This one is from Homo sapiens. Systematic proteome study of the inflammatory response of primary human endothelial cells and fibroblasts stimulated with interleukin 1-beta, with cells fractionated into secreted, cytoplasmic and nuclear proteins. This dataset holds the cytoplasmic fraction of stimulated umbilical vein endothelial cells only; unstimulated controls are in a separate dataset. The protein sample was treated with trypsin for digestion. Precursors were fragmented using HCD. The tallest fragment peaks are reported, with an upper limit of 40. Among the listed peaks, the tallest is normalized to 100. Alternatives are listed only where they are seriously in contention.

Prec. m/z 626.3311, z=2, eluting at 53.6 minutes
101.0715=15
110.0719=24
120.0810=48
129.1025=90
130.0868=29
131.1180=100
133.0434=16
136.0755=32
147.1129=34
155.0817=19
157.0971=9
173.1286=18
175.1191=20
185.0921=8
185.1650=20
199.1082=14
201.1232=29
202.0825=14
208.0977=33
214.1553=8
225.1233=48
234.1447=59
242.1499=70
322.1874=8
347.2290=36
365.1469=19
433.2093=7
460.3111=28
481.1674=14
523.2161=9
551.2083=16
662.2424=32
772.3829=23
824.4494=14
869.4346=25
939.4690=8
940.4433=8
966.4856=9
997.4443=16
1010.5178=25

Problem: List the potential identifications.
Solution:
1. LQADSNYLLSK, very high, 99%

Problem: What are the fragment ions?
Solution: {"y1-H2O": 129.1025, "b2": 242.1499, "y2": 234.1447, "b2-NH3": 225.1233, "y3": 347.2290, "y1": 147.1129, "imm Y": 136.0755, "y1-NH3": 130.0868, "y4": 460.3111, "y9": 1010.5178, "internal-SNY": 365.1469, "imm Q": 101.0715, "y7": 824.4494, "y8": 939.4690, "a2": 214.1553}

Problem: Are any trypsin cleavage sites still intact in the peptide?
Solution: Zero.

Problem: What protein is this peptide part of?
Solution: Receptor-type tyrosine-protein phosphatase beta (PTPRB, P23467), residues 1695 to 1705.

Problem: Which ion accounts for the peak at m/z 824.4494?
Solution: Peak m/z 824.4494 -> y7: the last 7 residues (SNYLLSK), charge 1+.